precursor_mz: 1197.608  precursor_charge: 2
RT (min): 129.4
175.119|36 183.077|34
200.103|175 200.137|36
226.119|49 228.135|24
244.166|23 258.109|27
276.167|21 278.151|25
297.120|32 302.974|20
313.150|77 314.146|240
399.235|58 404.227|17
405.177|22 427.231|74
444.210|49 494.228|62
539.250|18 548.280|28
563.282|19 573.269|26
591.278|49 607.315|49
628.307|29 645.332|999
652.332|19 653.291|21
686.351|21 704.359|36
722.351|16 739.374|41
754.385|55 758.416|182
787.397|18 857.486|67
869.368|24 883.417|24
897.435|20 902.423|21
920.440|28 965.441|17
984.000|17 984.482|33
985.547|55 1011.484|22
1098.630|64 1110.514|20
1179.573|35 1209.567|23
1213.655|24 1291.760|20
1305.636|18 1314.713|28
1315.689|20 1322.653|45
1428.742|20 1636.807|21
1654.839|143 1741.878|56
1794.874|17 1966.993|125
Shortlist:
#1 AQNLPQSPENTDLQVIPGSQTR via the M+1 peak	fairly confident, 90%
Formula: C100H165N31O37 | Bonds covered: 17 of 21 | Order not fixed by the main ion series: A1-Q2, P5-Q6, P8-E9, G18-S19
What each peak is: 175.119 [y1], 276.167 [y2], 404.227 [y3], 548.280 [y5], 645.332 [y6], 758.416 [y7], 857.486 [y8], 985.547 [y9], 1098.630 [y10], 1213.655 [y11], 1314.713 [y12], 1428.742 [y13], 1654.839 [y15], 1741.878 [y16], 1966.993 [y18], 984.000 [y18++], 200.103 [b2], 314.146 [b3], 427.231 [b4], 739.374 [b7], 628.307 [y6-NH3], 183.077 [b2-NH3], 297.120 [b3-NH3], 722.351 [b7-NH3], 399.235 [a4], 226.119 [PQ internal], 228.135 [NL internal], 313.150 [PQS internal], 444.210 [NTDL internal], 539.250 [PQSPE internal], 653.291 [PQSPEN internal]

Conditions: Origin (species): Homo sapiens. Conditions of this sample: material: cell line; strain: CAOV3. Proteolysis: trypsin. Method used for fragmentation: HCD.